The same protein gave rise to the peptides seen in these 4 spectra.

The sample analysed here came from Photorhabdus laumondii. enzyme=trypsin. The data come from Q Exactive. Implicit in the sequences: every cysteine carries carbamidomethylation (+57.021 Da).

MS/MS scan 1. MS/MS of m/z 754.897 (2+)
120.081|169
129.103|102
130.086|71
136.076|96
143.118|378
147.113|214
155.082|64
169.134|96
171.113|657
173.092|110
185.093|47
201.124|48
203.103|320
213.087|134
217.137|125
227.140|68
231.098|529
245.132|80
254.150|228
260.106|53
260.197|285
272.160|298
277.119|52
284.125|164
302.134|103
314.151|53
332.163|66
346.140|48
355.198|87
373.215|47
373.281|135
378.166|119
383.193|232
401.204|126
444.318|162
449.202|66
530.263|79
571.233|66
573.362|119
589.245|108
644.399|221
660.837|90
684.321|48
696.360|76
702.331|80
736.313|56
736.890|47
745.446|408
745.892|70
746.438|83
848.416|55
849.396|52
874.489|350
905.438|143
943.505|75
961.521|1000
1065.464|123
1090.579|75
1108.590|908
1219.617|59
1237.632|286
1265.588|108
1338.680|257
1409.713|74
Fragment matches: 147.113 = y1, 260.197 = y2, 373.281 = y3, 444.318 = y4, 573.362 = y5, 644.399 = y6, 745.446 = y7, 874.489 = y8, 961.521 = y9, 1108.590 = y10, 1237.632 = y11, 1338.680 = y12, 1409.713 = y13, 171.113 = b2, 272.160 = b3, 401.204 = b4, 129.103 = y1-H2O, 130.086 = y1-NH3, 943.505 = y9-H2O, 1090.579 = y10-H2O, 1219.617 = y11-H2O, 660.837 = y12-H2O(2+), 696.360 = y13-H2O(2+), 254.150 = b3-H2O, 383.193 = b4-H2O, 530.263 = b5-H2O, 143.118 = a2, 373.215 = a4, 745.892 = parent-H2O(2+), 155.082 = int(AT-H2O), 173.092 = int(AT), 203.103 = int(TE-CO), 213.087 = int(TE-H2O), 231.098 = int(TE), 277.119 = int(EF), 284.125 = int(ATE-H2O), 302.134 = int(ATE), 378.166 = int(TEF), 449.202 = int(ATEF), 120.081 = imm. F, 746.438 = y7 iso1
First choice: VATEFSETAEAILK - 0.99

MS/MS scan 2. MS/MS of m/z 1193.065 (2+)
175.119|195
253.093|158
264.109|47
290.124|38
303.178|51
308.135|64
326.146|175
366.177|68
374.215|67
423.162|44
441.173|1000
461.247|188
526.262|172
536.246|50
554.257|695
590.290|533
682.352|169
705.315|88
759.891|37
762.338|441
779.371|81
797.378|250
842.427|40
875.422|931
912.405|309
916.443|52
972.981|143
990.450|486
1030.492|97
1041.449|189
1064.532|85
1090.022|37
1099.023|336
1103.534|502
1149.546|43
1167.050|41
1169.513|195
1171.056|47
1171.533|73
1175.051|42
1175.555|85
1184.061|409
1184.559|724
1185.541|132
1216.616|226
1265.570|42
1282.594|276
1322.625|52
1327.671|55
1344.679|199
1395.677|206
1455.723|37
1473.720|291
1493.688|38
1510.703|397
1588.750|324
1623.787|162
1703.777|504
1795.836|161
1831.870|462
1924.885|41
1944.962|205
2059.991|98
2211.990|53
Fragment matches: 175.119 = y1, 303.178 = y2, 374.215 = y3, 461.247 = y4, 590.290 = y5, 705.315 = y6, 762.338 = y7, 875.422 = y8, 990.450 = y9, 1103.534 = y10, 1216.616 = y11, 1344.679 = y12, 1473.720 = y13, 1588.750 = y14, 1703.777 = y15, 1831.870 = y16, 916.443 = y16(2+), 1944.962 = y17, 972.981 = y17(2+), 2059.991 = y18, 1030.492 = y18(2+), 1099.023 = y19(2+), 1149.546 = y20(2+), 326.146 = b3, 441.173 = b4, 554.257 = b5, 682.352 = b6, 797.378 = b7, 912.405 = b8, 1041.449 = b9, 1169.513 = b10, 1282.594 = b11, 1395.677 = b12, 1510.703 = b13, 1623.787 = b14, 1795.836 = b16, 1924.885 = b17, 1090.022 = y19-H2O(2+), 308.135 = b3-H2O, 423.162 = b4-H2O, 536.246 = b5-H2O, 779.371 = b7-H2O, 1265.570 = b11-NH3, 1493.688 = b13-NH3, 526.262 = a5, 1184.061 = parent-H2O(2+), 1184.559 = parent-NH3(2+), 253.093 = int(HD), 366.177 = int(HDI)
First choice: STHDIKDDEQILDLGDESAQR - 0.99

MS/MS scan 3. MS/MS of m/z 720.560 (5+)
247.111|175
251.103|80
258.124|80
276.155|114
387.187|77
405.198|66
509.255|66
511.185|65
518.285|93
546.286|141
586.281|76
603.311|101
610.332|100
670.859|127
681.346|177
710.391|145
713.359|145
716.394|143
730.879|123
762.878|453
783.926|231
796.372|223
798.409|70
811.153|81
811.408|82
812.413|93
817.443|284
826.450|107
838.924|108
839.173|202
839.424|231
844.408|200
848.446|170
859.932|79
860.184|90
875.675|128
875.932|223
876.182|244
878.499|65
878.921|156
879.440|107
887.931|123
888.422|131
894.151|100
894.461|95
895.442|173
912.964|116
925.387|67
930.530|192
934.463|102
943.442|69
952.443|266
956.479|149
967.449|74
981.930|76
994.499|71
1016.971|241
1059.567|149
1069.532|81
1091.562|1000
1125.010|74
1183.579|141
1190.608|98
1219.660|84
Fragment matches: 276.155 = y2, 405.198 = y3, 518.285 = y4, 681.346 = y5, 796.372 = y6, 895.442 = y7, 994.499 = y8, 1091.562 = y9, 546.286 = y9(2+), 1219.660 = y10, 610.332 = y10(2+), 710.391 = y12(2+), 783.926 = y13(2+), 848.446 = y14(2+), 912.964 = y15(2+), 956.479 = y16(2+), 934.463 = y24(3+), 247.111 = b2, 798.409 = b7, 762.878 = b14(2+), 844.408 = b15(2+), 887.931 = b16(2+), 952.443 = b17(2+), 1016.971 = b18(2+), 387.187 = y3-H2O, 878.921 = b16-H2O(2+), 943.442 = b17-H2O(2+), 1125.010 = b20-H2O(2+), 251.103 = int(YS), 888.422 = b16(2+) iso1
First choice: VM(+15.99)ITSHLGRPTEGEYSEEFSLKPVVDYLEEK - 0.99

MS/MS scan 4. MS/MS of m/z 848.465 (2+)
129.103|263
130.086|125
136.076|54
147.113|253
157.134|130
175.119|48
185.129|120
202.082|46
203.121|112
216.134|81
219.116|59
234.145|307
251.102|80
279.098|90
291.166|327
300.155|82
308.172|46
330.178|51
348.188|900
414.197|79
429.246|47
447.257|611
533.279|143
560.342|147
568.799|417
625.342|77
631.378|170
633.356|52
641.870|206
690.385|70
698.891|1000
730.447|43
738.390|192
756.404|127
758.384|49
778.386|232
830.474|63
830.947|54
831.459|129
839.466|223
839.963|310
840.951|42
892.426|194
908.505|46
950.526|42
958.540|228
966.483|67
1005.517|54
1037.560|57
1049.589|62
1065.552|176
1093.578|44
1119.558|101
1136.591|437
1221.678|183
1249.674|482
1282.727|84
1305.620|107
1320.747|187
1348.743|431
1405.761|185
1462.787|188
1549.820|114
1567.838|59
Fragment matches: 147.113 = y1, 234.145 = y2, 291.166 = y3, 348.188 = y4, 447.257 = y5, 560.342 = y6, 631.378 = y7, 730.447 = y8, 958.540 = y10, 1282.727 = y13, 641.870 = y13(2+), 698.891 = y14(2+), 756.404 = y15(2+), 185.129 = b2, 300.155 = b3, 414.197 = b4, 738.390 = b7, 966.483 = b9, 1065.552 = b10, 533.279 = b10(2+), 1136.591 = b11, 568.799 = b11(2+), 1249.674 = b12, 625.342 = b12(2+), 1348.743 = b13, 1405.761 = b14, 1462.787 = b15, 1549.820 = b16, 129.103 = y1-H2O, 130.086 = y1-NH3, 216.134 = y2-H2O, 330.178 = y4-H2O, 429.246 = y5-H2O, 633.356 = y13-NH3(2+), 1119.558 = b11-NH3, 157.134 = a2, 1037.560 = a10, 1221.678 = a12, 1320.747 = a13, 839.466 = parent-H2O(2+), 202.082 = int(GGS), 839.963 = parent-H2O(2+) iso1
First choice: ALDNPARPMVAIVGGSK - 0.99

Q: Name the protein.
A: Phosphoglycerate kinase (pgk, Q7N7Z5).

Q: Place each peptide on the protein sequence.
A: VMITSHLGRPTEGEYSEEFSLKPVVDYLEEK (54-84), ALDNPARPMVAIVGGSK (177-193), VATEFSETAEAILK (259-272), STHDIKDDEQILDLGDESAQR (273-293).

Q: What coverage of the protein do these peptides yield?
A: Out of 387 residues, 83; that is 21%.